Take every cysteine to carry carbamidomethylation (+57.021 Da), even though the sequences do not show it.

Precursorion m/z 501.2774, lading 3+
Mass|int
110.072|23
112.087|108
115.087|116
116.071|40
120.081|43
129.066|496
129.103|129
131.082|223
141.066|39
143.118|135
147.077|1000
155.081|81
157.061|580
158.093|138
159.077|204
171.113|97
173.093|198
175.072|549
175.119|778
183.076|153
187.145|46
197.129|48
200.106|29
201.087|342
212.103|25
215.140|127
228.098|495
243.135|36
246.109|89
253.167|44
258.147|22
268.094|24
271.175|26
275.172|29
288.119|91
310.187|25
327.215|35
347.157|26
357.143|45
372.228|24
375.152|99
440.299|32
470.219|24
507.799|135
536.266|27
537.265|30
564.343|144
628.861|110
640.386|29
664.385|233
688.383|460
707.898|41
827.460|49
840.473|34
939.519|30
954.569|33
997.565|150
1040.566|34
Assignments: y1 175.119 | y6 688.383 | y9²⁺ 507.799 | y10²⁺ 564.343 | y11²⁺ 628.861 | y12²⁺ 664.385 | y13²⁺ 707.898 | b2 175.072 | b3 246.109 | b4 375.152 | y1-NH3 158.093 | y2-NH3 271.175 | y3-NH3 372.228 | y7-NH3 827.460 | y9-NH3 997.565 | b2-H2O 157.061 | b3-H2O 228.098 | b4-H2O 357.143 | a2 147.077 | a4 347.157 | internal SA-CO 131.082 | internal SA-H2O 141.066 | internal LG-CO 143.118 | internal SA 159.077 | internal LG 171.113 | internal AE-CO 173.093 | internal AE-H2O 183.076 | internal TL-CO 187.145 | internal TL-H2O 197.129 | internal AE 201.087 | internal TL 215.140 | internal EL 243.135 | internal SAE 288.119 | internal GLR 327.215 | internal LGLR 440.299 | imm R-NH3 112.087
Peptide call: SSAELGLRPAMTLR (confident, 99%)
Calculated mass: 1500.8082 Da | Precursor mass error: +1.4 ppm | Explained intensity: 84% | Bonds covered: 7 of 13 | Stretches of unproven order: G6-R8, P9-L13

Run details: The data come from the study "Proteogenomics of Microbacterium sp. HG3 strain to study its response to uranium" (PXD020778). Sampled organism(s): Microbacterium sp. Conditions of this sample: strain: HG3. Cleaved with trypsin. The experiment used Q Exactive HF as its mass spectrometer.